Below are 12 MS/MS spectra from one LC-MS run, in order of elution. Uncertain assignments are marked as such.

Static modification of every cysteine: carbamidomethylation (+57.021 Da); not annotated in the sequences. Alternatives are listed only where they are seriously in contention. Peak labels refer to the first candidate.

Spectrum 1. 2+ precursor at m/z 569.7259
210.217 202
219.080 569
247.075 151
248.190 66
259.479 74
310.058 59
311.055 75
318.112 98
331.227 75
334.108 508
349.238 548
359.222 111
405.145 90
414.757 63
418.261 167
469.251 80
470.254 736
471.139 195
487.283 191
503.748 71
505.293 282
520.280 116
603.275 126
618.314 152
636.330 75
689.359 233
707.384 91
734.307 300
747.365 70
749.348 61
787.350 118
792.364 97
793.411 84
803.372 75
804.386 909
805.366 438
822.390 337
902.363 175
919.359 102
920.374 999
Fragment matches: 219.080: b2, 247.075: int. MD, 318.112: int. MDA, 331.227: y3-H2O, 334.108: b3, 349.238: y3, 405.145: b4, 418.261: y4-H3PO4, 505.293: y5-H3PO4, 603.275: y5, 636.330: y6-H3PO4, 734.307: y6, 787.350: y7-H2O, 822.390: y8-H3PO4, 902.363: y8-H2O, 920.374: y8
Interpretation: SMDAMSS[Phospho]PTK[Label:2H(4)]
Estimated confidence: very likely, 90%
Alternative assignments: SMDAMS[Phospho]SPTK[Label:2H(4)] (long shot, 5%)
Positional isomers that this scan does not fully resolve.
Error: -1.1 ppm
Intensity explained: 51%
Species: Homo sapiens

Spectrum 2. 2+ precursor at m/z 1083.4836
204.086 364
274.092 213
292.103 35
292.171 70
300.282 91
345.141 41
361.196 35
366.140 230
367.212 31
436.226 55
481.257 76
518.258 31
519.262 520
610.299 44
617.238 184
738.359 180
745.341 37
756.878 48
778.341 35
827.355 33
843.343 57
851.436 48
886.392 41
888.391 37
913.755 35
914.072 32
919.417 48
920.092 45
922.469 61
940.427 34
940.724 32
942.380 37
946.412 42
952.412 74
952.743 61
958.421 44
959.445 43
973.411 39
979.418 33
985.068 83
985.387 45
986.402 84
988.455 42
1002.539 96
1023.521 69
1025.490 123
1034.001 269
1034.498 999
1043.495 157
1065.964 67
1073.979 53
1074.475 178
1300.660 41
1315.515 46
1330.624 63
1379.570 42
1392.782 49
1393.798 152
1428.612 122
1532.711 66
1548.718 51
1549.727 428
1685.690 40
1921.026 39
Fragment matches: 367.212: y3, 436.226: b4, 481.257: y4, 519.262: b5-H3PO4, 610.299: y5, 617.238: b5, 738.359: y7, 843.343: b7, 851.436: y8, 922.469: y9, 959.445: b19-H3PO4^2+, 1023.521: y10, 1034.498: p-H3PO4^2+, 1074.475: p-H2O^2+, 1315.515: b12, 1330.624: b13-H3PO4, 1428.612: b13, 1532.711: y15-NH3, 1549.727: y15, 1685.690: b16
Interpretation: TGR[Label:13C(6)]DT[Phospho]PENGETAIGAENSEK[Label:2H(4)]
Estimated confidence: near certain, 98%
Error: +0.4 ppm
Intensity explained: 50%
Species: Homo sapiens

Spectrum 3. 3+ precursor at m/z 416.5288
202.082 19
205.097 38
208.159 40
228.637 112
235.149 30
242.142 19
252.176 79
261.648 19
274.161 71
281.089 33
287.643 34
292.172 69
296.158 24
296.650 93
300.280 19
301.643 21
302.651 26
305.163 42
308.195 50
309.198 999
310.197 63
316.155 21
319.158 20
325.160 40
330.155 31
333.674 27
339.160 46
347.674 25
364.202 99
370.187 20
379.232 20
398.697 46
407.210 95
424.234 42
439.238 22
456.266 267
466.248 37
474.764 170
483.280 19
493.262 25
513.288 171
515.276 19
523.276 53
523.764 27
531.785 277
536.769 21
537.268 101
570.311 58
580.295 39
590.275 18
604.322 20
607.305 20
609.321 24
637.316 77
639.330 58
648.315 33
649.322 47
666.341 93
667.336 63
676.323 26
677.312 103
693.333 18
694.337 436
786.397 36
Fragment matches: 202.082: b2, 205.097: int. GF, 228.637: y4^2+, 235.149: y2-NH3, 252.176: y2, 292.172: y3-NH3, 309.198: y3, 310.197: int. R[Label:13C(6)]F, 319.158: b6-H3PO4^2+, 347.674: b7-H3PO4^2+, 364.202: b3, 439.238: y4-NH3, 456.266: y4, 474.764: y9-H3PO4^2+, 493.262: b4-H2O, 513.288: y5, 531.785: y10-H3PO4^2+, 570.311: y6, 580.295: b5-H3PO4, 637.316: b6-H3PO4, 639.330: y7-H3PO4, 694.337: b7-H3PO4, 786.397: y8-H3PO4
Interpretation: SNR[Label:13C(6)]FS[Phospho]GGFGAR[Label:13C(6)]
Estimated confidence: near certain, 99%
Error: -0.1 ppm
Intensity explained: 66%
Species: Homo sapiens

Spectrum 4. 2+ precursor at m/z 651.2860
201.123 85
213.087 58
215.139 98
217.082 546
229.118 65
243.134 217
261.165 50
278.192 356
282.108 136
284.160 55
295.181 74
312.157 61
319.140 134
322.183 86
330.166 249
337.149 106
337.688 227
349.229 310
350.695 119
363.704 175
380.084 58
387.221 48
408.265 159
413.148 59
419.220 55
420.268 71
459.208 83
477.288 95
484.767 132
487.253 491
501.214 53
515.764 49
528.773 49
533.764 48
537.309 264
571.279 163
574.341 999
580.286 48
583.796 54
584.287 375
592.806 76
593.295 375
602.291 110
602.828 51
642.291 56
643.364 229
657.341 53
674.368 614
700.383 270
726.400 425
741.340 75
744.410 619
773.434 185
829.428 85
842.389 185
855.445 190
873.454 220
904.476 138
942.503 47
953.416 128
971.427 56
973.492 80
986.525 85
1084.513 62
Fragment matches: 213.087: b2-H2O, 295.181: y2, 337.688: y5^2+, 380.084: b3-H2O, 387.221: y6^2+, 408.265: y3, 487.253: y8-H3PO4^2+, 537.309: y4, 602.291: p-H3PO4^2+, 657.341: y5-NH3, 674.368: y5, 773.434: y6, 904.476: y7, 973.492: y8-H3PO4
Interpretation: ETS[Phospho]MVHELNR[Label:13C(6)]
Estimated confidence: near certain, 98%
Error: -0.3 ppm
Intensity explained: 23%
Species: Homo sapiens

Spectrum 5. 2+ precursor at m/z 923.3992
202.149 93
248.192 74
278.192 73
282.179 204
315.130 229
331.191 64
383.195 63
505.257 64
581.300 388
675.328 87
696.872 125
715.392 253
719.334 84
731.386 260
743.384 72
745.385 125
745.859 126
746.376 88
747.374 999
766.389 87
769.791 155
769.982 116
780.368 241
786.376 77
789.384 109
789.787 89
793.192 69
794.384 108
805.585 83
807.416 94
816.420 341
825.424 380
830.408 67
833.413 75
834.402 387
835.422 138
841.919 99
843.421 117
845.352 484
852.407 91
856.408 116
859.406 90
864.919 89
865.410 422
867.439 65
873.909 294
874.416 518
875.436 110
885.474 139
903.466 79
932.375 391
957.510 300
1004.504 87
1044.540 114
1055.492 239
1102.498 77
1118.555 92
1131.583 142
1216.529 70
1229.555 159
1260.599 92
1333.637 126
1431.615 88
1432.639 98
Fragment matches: 383.195: y3, 581.300: y5, 696.872: y13-H3PO4^2+, 745.859: y13^2+, 747.374: y7-H3PO4, 780.368: y14-H2O^2+, 789.384: y14^2+, 845.352: y7, 874.416: p-H3PO4^2+, 903.466: b9-H3PO4, 957.510: y9-H3PO4, 1044.540: y10-H3PO4, 1055.492: y9, 1131.583: y11-H3PO4, 1229.555: y11
Interpretation: T[Phospho]SSK[Label:2H(4)]ESSPIPS[Phospho]PTSDR[Label:13C(6)]
Estimated confidence: toss-up, 45%
Alternative assignments: TSS[Phospho]K[Label:2H(4)]ESSPIPS[Phospho]PTSDR[Label:13C(6)] (toss-up, 40%); TS[Phospho]SK[Label:2H(4)]ESSPIPS[Phospho]PTSDR[Label:13C(6)] (long shot, 10%)
Positional isomers that this scan does not fully resolve.
Species: Homo sapiens

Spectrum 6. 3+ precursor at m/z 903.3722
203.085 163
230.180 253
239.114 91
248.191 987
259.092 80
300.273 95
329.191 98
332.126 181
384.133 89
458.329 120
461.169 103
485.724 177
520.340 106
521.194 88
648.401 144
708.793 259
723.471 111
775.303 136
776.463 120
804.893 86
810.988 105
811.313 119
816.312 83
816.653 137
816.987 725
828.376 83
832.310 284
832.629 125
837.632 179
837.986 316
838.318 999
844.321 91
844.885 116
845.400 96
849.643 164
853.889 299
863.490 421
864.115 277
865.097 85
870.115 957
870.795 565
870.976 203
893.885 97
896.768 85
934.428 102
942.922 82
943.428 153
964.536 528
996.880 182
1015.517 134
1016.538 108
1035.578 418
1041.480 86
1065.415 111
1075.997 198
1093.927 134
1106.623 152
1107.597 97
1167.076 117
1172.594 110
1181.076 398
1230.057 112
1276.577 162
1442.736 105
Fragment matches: 203.085: b2, 332.126: b3, 461.169: b4, 520.340: y4, 648.401: y5, 776.463: y6, 863.490: y7, 964.536: y8, 1035.578: y9, 1106.623: y10
Interpretation: MAEESSSSSSSS[Phospho]S[Phospho]PTAATSQQQQLK[Label:2H(4)]
Estimated confidence: long shot, 10%
Alternative assignments: MAEESS[Phospho]SSSSSSS[Phospho]PTAATSQQQQLK[Label:2H(4)] (long shot, 5%); MAEESSS[Phospho]SSSSSS[Phospho]PTAATSQQQQLK[Label:2H(4)] (long shot, 5%); MAEES[Phospho]SSSSSSSS[Phospho]PTAATSQQQQLK[Label:2H(4)] (long shot, 5%)
Positional isomers that this scan does not fully resolve.

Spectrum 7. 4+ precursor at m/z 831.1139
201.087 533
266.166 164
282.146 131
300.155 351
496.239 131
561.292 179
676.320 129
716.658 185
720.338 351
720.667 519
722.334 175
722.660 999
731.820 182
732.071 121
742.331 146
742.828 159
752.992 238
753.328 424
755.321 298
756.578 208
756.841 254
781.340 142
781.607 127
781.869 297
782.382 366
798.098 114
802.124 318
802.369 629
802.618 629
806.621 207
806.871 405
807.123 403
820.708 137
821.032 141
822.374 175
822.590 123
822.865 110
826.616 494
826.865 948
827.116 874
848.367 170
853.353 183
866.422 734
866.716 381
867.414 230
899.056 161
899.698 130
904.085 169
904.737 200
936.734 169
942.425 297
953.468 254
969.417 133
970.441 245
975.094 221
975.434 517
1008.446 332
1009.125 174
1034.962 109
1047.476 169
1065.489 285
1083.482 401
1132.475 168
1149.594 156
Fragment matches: 201.087: b2, 266.166: y2, 282.146: b3-H2O, 300.155: b3, 496.239: b5-H2O, 561.292: y5, 676.320: y6, 742.331: y13^2+, 742.828: y13^2+ iso1, 752.992: y19^3+, 753.328: y19^3+ iso1, 806.621: p-H3PO4^4+, 806.871: p-H3PO4^4+ iso1, 807.123: p-H3PO4^4+ iso2, 826.616: p-H2O^4+, 826.865: p-NH3^4+, 827.116: p-NH3^4+ iso1, 848.367: y8, 853.353: y22^3+, 899.056: y23^3+, 936.734: y24^3+, 975.094: y25^3+, 975.434: b17-H2O^2+, 1034.962: b18^2+, 1047.476: b10-H2O, 1065.489: b10
Interpretation: EAVVDLHADDSR[Label:13C(6)]IS[Phospho]EDETER[Label:13C(6)]NGDDGTHDK[Label:2H(4)]
Estimated confidence: toss-up, 50%
Alternative assignments: EAVVDLHADDS[Phospho]R[Label:13C(6)]ISEDETER[Label:13C(6)]NGDDGTHDK[Label:2H(4)] (long shot, 35%)
Positional isomers that this scan does not fully resolve.
Species: Homo sapiens

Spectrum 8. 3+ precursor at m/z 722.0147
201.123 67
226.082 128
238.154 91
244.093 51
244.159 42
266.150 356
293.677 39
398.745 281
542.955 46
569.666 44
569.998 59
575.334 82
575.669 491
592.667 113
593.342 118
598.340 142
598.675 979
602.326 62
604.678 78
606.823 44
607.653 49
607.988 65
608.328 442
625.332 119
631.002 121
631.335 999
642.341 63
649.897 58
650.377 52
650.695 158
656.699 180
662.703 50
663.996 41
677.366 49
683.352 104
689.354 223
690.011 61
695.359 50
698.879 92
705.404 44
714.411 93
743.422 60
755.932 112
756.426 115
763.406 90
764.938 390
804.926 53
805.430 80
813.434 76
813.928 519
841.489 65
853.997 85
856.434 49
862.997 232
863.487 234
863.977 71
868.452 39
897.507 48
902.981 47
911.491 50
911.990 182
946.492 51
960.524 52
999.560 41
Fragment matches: 244.093: b3-H3PO4, 293.677: y4^2+, 398.745: y6^2+, 606.823: y9^2+, 608.328: y15^3+, 642.341: y10^2+, 649.897: y11-H3PO4^2+, 663.996: y16^3+, 689.354: p-H3PO4^3+, 698.879: y11^2+, 714.411: y12-H3PO4^2+, 763.406: y12^2+, 764.938: y13-H3PO4^2+, 804.926: y13-H2O^2+, 805.430: y13-H2O^2+ iso1, 813.928: y13^2+, 862.997: y15-H3PO4^2+, 902.981: y15-H2O^2+, 911.990: y15^2+, 946.492: y16-H3PO4^2+
Interpretation: SSS[Phospho]PVTELASR[Label:13C(6)]S[Phospho]PIR[Label:13C(6)]QDR[Label:13C(6)]
Estimated confidence: likely, 75%
Alternative assignments: SSS[Phospho]PVTELAS[Phospho]R[Label:13C(6)]SPIR[Label:13C(6)]QDR[Label:13C(6)] (long shot, 10%); S[Phospho]SSPVTELASR[Label:13C(6)]S[Phospho]PIR[Label:13C(6)]QDR[Label:13C(6)] (long shot, 5%)
Positional isomers that this scan does not fully resolve.
Species: Homo sapiens

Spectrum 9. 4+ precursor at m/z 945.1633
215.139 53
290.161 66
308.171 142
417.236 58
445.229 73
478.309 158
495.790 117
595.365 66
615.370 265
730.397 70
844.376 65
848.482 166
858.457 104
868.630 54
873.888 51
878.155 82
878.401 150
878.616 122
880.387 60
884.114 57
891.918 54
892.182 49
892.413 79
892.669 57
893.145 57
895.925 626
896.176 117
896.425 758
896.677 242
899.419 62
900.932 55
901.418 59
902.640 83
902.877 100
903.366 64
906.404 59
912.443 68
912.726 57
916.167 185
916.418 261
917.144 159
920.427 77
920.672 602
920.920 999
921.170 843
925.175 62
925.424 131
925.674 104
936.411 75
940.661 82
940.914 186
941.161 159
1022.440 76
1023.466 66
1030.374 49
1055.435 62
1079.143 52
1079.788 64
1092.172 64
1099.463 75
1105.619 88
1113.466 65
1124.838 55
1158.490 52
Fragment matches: 290.161: b3-H2O, 308.171: b3, 417.236: a4, 445.229: b4, 478.309: y4, 495.790: y8^2+, 615.370: y5, 730.397: y6, 858.457: y7, 902.640: y29^4+, 920.672: p-H3PO4^4+, 920.920: p-H3PO4^4+ iso1, 921.170: p-H3PO4^4+ iso2, 940.661: p-H2O^4+, 940.914: p-NH3^4+, 941.161: p-NH3^4+ iso1, 1030.374: b9, 1105.619: y9, 1113.466: b20-H3PO4^2+
Interpretation: IGHHSTS[Phospho]DDS[Phospho]SAYR[Label:13C(6)]SVDEVNYWDK[Label:2H(4)]QDHPISR[Label:13C(6)]
Estimated confidence: long shot, 10%
Alternative assignments: IGHHSTS[Phospho]DDSSAYR[Label:13C(6)]S[Phospho]VDEVNYWDK[Label:2H(4)]QDHPISR[Label:13C(6)] (long shot, 10%); IGHHSTS[Phospho]DDSS[Phospho]AYR[Label:13C(6)]SVDEVNYWDK[Label:2H(4)]QDHPISR[Label:13C(6)] (long shot, 10%); IGHHS[Phospho]TSDDS[Phospho]SAYR[Label:13C(6)]SVDEVNYWDK[Label:2H(4)]QDHPISR[Label:13C(6)] (long shot, 5%)
Positional isomers that this scan does not fully resolve.

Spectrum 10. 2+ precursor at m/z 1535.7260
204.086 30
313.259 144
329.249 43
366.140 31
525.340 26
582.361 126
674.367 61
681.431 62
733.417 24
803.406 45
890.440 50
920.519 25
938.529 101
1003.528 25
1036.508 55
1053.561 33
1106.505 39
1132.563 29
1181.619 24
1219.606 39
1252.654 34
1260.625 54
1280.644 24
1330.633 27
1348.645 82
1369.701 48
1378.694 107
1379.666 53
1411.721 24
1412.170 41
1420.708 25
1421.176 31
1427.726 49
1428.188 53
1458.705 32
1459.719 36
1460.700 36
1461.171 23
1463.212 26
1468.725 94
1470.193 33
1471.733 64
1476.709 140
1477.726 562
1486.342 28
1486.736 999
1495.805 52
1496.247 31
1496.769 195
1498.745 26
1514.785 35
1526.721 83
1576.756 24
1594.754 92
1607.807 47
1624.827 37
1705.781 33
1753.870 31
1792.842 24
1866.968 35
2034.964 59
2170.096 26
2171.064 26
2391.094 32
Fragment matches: 313.259: y2, 329.249: int. PVK[Label:2H(4)], 525.340: y4, 582.361: y5, 674.367: b6, 681.431: y6, 803.406: b7, 890.440: b8, 938.529: y9-H3PO4, 1036.508: y9, 1053.561: y10-H3PO4, 1106.505: b10, 1181.619: y11-H3PO4, 1219.606: b11, 1252.654: y12-H3PO4, 1280.644: y23-H3PO4^2+, 1330.633: b12-H2O, 1348.645: b12, 1378.694: y25-H3PO4^2+, 1458.705: b13-H2O, 1459.719: b13-H2O iso1, 1476.709: b13, 1486.736: p-H3PO4^2+, 1496.769: y14-H3PO4, 1526.721: p-H2O^2+, 1576.756: y14-H2O, 1594.754: y14, 1624.827: y15-H3PO4, 1705.781: y15-NH3, 1753.870: y16-H3PO4, 1866.968: y17-H3PO4, 2034.964: b18, 2391.094: b22-H3PO4
Interpretation: SEPVK[Label:2H(4)]EESSELEQPFAQDTS[Phospho]SVGPDR[Label:13C(6)]K[Label:2H(4)]
Estimated confidence: toss-up, 40%
Alternative assignments: SEPVK[Label:2H(4)]EESSELEQPFAQDTSS[Phospho]VGPDR[Label:13C(6)]K[Label:2H(4)] (toss-up, 40%); SEPVK[Label:2H(4)]EESSELEQPFAQDT[Phospho]SSVGPDR[Label:13C(6)]K[Label:2H(4)] (long shot, 15%)
Positional isomers that this scan does not fully resolve.

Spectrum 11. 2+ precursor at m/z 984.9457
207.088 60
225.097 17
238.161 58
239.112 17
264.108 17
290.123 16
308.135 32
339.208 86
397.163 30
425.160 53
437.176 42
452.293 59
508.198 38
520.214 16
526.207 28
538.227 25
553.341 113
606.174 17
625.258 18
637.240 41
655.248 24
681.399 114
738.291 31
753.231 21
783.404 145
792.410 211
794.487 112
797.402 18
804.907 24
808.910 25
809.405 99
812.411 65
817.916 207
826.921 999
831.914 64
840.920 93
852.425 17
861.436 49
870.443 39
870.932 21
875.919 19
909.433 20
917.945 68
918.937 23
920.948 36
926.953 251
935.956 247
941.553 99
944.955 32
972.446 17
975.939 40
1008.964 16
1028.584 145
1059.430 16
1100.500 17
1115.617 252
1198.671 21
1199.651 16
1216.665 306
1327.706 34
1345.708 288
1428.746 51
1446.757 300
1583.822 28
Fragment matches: 238.161: y2, 239.112: int. HT, 339.208: y3, 425.160: b4-H3PO4, 452.293: y4, 526.207: b5-H3PO4, 553.341: y5, 606.174: b5-H2O, 655.248: b6-H3PO4, 681.399: y6, 753.231: b6, 783.404: y14-H2O^2+, 792.410: y14^2+, 794.487: y7, 826.921: y15-H3PO4^2+, 870.443: y16-H3PO4^2+, 875.919: y15^2+, 935.956: p-H3PO4^2+, 941.553: y8, 975.939: p-H2O^2+, 1028.584: y9, 1115.617: y10, 1216.665: y11, 1327.706: y12-H2O, 1345.708: y12, 1428.746: y13-H2O, 1446.757: y13, 1583.822: y14
Interpretation: MSS[Phospho]HTETSSFLQTLTGR[Label:13C(6)]
Estimated confidence: likely, 80%
Alternative assignments: MS[Phospho]SHTETSSFLQTLTGR[Label:13C(6)] (long shot, 15%)
Positional isomers that this scan does not fully resolve.
Species: Homo sapiens

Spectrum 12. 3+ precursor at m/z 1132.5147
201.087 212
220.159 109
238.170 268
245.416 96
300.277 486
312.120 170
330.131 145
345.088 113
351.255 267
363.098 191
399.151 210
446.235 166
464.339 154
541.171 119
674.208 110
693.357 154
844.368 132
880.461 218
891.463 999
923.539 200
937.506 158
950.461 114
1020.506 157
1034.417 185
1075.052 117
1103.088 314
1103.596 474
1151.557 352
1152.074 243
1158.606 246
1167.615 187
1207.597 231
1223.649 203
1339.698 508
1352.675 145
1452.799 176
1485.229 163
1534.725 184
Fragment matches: 201.087: b2, 220.159: y2-H2O, 238.170: y2, 312.120: b3-H2O, 330.131: b3, 345.088: int. SCD-H2O, 351.255: y3, 363.098: int. SCD, 399.151: b4-H2O, 464.339: y4, 674.208: b6-H2O, 880.461: y19-H3PO4^2+, 923.539: y9, 1103.088: y23-H3PO4^2+, 1103.596: y23-H3PO4^2+ iso1, 1152.074: y23^2+, 1207.597: y24-NH3^2+, 1223.649: y25-H3PO4^2+, 1339.698: y15, 1352.675: y26^2+, 1452.799: y16
Interpretation: EAESCDCLQGFQLT[Phospho]HSLGGGTGSGMGTLLISK[Label:2H(4)]
Estimated confidence: toss-up, 50%
Alternative assignments: EAESCDCLQGFQLTHS[Phospho]LGGGTGSGMGTLLISK[Label:2H(4)] (long shot, 25%)
Positional isomers that this scan does not fully resolve.

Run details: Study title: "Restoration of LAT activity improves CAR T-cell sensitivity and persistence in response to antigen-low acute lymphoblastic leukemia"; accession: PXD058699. Organism of origin: Homo sapiens. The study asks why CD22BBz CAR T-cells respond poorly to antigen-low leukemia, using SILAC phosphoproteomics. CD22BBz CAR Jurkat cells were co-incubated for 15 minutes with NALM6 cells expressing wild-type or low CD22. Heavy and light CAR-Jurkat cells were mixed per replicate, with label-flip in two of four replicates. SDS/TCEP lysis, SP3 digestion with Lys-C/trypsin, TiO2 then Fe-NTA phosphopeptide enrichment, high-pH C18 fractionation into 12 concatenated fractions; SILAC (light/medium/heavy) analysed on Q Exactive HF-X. The sample: strain: Jurkat (CD22BBz CAR clone) co-incubated with NALM6; material: cells; time: 15 min co-incubation; extract: phosphopeptides (TiO2 and Fe-NTA enrichment); fraction: high pH fraction 5. The peptides come from proteins digested with trypsin. For these measurements the instrument was Q Exactive HF-X and fragmentation was done by HCD.